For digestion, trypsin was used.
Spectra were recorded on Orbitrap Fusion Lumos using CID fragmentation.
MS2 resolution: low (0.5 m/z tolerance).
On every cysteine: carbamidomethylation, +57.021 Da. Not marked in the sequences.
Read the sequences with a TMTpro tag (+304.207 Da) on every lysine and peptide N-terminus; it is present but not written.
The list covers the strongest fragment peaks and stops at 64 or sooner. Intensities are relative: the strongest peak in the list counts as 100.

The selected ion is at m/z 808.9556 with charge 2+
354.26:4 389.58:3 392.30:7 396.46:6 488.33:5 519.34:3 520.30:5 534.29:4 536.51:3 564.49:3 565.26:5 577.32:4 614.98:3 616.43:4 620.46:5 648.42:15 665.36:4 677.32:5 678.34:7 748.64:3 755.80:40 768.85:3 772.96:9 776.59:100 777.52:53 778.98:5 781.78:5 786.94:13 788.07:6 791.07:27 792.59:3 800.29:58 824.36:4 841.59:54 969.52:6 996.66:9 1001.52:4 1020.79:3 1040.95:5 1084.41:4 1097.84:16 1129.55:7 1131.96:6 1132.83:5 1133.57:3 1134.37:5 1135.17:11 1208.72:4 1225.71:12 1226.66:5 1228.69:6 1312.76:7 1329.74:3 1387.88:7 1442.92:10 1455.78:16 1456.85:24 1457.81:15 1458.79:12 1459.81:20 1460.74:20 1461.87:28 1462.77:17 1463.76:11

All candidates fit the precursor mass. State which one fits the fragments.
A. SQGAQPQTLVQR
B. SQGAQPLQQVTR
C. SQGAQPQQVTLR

C.

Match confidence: confident
Peak identities:
* 488.33 = y_4
* 616.43 = y_5
* 841.59 = y_7
* 1097.84 = y_10
* 1225.71 = y_11
* 392.30 = b_1
* 520.30 = b_2
* 577.32 = b_3
* 648.42 = b_4
* 776.59 = b_5
* 1001.52 = b_7
* 1129.55 = b_8
* 1228.69 = b_9
* 1329.74 = b_10
* 1442.92 = b_11
* 1208.72 = y_11-NH3
* 1312.76 = b_10-NH3
* 620.46 = a_4
* 748.64 = a_5
* 800.29 = precursor-H2O^2+
* 777.52 = b_5 isotope
* 1226.66 = y_11 isotope